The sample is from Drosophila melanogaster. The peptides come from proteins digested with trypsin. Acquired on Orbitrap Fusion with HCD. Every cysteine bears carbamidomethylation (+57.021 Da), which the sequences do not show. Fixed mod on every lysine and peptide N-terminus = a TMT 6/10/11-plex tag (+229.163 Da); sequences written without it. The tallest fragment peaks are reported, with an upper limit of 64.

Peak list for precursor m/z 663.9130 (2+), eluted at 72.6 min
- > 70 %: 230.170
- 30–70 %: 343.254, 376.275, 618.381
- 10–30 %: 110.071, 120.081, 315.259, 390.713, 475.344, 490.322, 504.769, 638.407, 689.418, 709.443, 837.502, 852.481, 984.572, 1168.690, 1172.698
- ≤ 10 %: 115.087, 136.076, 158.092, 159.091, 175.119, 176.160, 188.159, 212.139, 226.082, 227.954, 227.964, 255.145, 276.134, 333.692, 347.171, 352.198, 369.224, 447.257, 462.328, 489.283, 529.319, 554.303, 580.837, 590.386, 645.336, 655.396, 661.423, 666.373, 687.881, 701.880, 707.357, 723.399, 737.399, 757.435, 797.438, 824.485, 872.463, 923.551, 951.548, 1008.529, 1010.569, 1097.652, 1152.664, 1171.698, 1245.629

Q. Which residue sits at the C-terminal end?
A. K, lysine.

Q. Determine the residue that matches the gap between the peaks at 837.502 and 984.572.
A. The separation is 147.070, consistent with phenylalanine (F) at residue mass 147.068.

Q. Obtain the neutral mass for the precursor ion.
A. By the relation M = (m/z − 1.00728) × 2, M is 1325.811 Da.

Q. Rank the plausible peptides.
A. LFQAYVK 0.99

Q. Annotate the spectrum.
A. 120.081 = imm F, 136.076 = imm Y, 230.170 = cleaved tag, 276.134 = internal FQ, 315.259 = a1, 343.254 = b1, 347.171 = internal FQA, 376.275 = y1, 462.328 = a2, 475.344 = y2, 490.322 = b2, 590.386 = a3, 618.381 = b3, 638.407 = y3, 655.396 = prec-NH3^2, 661.423 = a4, 689.418 = b4, 709.443 = y4, 824.485 = a5, 837.502 = y5, 852.481 = b5, 923.551 = a6, 951.548 = b6, 984.572 = y6

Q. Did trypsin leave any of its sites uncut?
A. Zero missed sites.